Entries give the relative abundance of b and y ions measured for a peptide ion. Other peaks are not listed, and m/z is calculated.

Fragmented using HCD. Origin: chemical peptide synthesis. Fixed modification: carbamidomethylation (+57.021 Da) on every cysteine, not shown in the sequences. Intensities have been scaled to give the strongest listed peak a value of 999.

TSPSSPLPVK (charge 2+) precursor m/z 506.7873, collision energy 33
147.113 157 y1
189.087 193 b2
246.181 17 y2
343.234 213 y3
412.747 999 y8^2
456.263 21 y9^2
553.371 147 y5
640.403 184 y6
727.435 262 y7
824.488 373 y8

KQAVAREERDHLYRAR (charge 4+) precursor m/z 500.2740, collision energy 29
175.119 38 y1
327.706 10 b6^2
362.869 18 y8^3
395.211 43 b10^3
405.883 340 y9^3
408.235 349 y6^2
456.749 11 b8^2
465.749 37 y7^2
524.610 25 y12^3
534.799 22 b9^2
543.799 25 y8^2
557.633 59 y13^3
581.312 477 y14^3
584.980 22 b14^3
592.313 223 b10^2
608.321 41 y9^2
623.998 999 y15^3
783.447 72 b7
815.464 20 y6

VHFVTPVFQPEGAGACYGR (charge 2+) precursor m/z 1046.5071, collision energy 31
175.119 26 y1
232.140 12 y2
237.135 894 b2
384.203 999 b3
395.204 16 y3
483.271 209 b4
519.227 7 y10^2
555.234 19 y4
584.319 164 b5
626.271 13 y5
681.372 15 b6
683.293 36 y6
754.330 14 y7
754.851 37 y14^2
780.440 30 b7
805.375 14 y15^2
811.352 130 y8
927.509 27 b8
940.394 16 y9
959.451 8 b18^2
996.973 45 y18^2
1037.447 406 y10
1055.567 46 b9
1165.505 90 y11
1312.574 141 y12
1411.642 35 y13
1508.695 854 y14
1609.743 294 y15
1708.811 170 y16
1855.880 161 y17

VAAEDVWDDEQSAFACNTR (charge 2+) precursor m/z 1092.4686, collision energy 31
171.113 297 b2
175.119 122 y1
242.150 207 b3
276.167 75 y2
371.193 96 b4
390.210 142 y3
486.219 507 b5
550.240 306 y4
585.288 159 b6
621.277 536 y5
768.346 438 y6
771.367 49 b7
839.383 331 y7
886.394 27 b8
926.415 514 y8
1001.421 38 b9
1054.474 319 y9
1130.464 30 b10
1183.516 304 y10
1258.522 25 b11
1298.543 487 y11
1413.570 752 y12
1599.649 999 y13
1698.718 112 y14
1813.745 122 y15
1942.787 18 y16

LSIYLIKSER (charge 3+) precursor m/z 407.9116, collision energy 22
175.119 9 y1
201.123 79 b2
260.148 7 y4^2
304.162 3 y2
314.207 2 b3
316.690 8 y5^2
373.232 37 y6^2
391.194 35 y3
454.764 177 y7^2
477.271 21 b4
511.306 382 y8^2
519.289 58 y4
554.822 999 y9^2
590.355 10 b5
632.373 51 y5
745.457 40 y6
908.520 33 y7

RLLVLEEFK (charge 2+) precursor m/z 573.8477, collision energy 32
147.113 366 y1
270.192 12 b2
294.181 618 y2
298.218 13 b5^2
362.739 24 b6^2
383.277 38 b3
423.224 85 y3
427.261 8 b7^2
482.345 139 b4
552.266 47 y4
595.429 184 b5
665.350 47 y5
724.472 412 b6
764.419 24 y6
853.514 999 b7
877.503 24 y7
990.587 19 y8
1000.583 280 b8